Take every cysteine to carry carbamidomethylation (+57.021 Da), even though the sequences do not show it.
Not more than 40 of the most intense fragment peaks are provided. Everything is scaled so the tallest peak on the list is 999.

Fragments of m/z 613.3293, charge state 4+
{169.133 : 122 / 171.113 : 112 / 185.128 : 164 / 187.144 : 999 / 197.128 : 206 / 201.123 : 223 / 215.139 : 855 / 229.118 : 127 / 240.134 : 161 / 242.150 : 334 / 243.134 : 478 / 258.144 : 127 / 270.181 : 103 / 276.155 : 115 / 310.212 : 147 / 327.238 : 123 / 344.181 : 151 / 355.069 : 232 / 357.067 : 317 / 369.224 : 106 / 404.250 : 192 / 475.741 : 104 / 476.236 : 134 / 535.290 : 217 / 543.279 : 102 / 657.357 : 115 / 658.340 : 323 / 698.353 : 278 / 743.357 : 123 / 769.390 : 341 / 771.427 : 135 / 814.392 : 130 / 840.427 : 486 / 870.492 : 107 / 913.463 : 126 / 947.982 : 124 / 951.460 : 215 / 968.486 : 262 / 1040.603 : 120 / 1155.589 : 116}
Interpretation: LTIEVAAEKVEDAIQAAYMKEK
Estimated probability: 0.90
Next best: nothing close
Mass error: +4.3 ppm
Bonds covered: 9 of 21
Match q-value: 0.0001
Observed mass: 2449.288 Da
Residues the ladder does not order: L1-T2, I3-V5, A6-I14, E21-K22
Fragment matches:
| m/z | ion |
|---|---|
| 187.14 | a_2 |
| 215.14 | b_2 |
| 840.43 | y_7 |
| 243.13 | int. IE |
| 769.39 | y_6 |
| 242.15 | int. IQ |
| 698.35 | y_5 |
| 968.49 | y_8 |
| 201.12 | int. EV-CO |
| 535.29 | y_4 |
| 951.46 | y_8-NH3 |
| 197.13 | b_2-H2O |
| 404.25 | y_3 |
| 185.13 | int. AI |
| 344.18 | int. TIE |
| 310.21 | b_3-H2O |
| 476.24 | y_8-NH3++ |
| 258.14 | y_2-H2O |
| 229.12 | int. EV |
| 947.98 | y_17++ |
| 276.16 | y_2 |
| 171.11 | int. VA |
| 475.74 | y_8-H2O++ |

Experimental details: Species sampled: Roseburia intestinalis L1-82. Sample conditions: strain: L1-82; genome: PRJNA30005; medium: YCFA with 0.5% glucose; time: mid-exponential phase. Protease used: trypsin. MS instrument: Q Exactive | fragmentation: HCD.